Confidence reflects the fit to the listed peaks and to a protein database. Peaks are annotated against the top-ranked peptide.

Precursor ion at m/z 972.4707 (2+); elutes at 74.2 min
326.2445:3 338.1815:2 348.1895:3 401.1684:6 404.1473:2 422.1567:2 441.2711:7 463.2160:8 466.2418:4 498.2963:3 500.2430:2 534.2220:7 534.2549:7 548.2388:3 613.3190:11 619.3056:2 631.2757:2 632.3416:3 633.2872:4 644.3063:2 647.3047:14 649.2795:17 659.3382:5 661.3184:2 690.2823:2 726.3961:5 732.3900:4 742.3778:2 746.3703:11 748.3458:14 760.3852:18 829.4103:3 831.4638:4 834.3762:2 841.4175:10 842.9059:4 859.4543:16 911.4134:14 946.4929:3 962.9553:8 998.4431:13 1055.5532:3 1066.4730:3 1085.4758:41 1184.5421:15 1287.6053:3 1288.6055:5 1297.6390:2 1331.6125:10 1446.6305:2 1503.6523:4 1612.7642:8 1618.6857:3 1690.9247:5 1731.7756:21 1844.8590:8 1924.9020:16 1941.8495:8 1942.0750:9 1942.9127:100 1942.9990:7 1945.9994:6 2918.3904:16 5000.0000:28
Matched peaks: 534.2549 [y5], 649.2795 [y6 +D], 748.3458 [y7 +V], 911.4134 [y8 +Y], 998.4431 [y9 +S], 1085.4758 [y10 +S], 1184.5421 [y11 +V], 1331.6125 [y12 +F], 1446.6305 [y13 +D], 1503.6523 [y14 +G], 1618.6857 [y15 +D], 1731.7756 [y16 +I], 1844.8590 [y17 +L], 326.2445 [b3 +VLI], 441.2711 [b4 +D], 498.2963 [b5 +G], 613.3190 [b6 +D], 760.3852 [b7 +F], 859.4543 [b8 +V], 946.4929 [b9 +S], 631.2757 [y6-H2O], 742.3778 [b7-H2O], 732.3900 [a7], 831.4638 [a8], 401.1684 [internal IDGD]
Likeliest peptide: VLIDGDFVSSYVDGDNTK
How sure: 99%
Modified residues: none | Calculated monoisotopic mass: 1942.9160 Da | Error: +5.6 ppm | Matched intensity: 43% | Cleavages seen: 13 of 17 | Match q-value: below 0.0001 | Residues the ladder does not order: G14-K18

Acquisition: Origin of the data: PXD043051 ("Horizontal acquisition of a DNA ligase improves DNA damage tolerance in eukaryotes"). Biological source: Adineta vaga. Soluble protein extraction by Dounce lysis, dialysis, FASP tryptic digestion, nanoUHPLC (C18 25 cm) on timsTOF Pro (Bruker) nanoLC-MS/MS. Sample details: material: whole animal soluble protein extract. Cleaved with trypsin. Measurements were performed with timsTOF Pro as the instrument.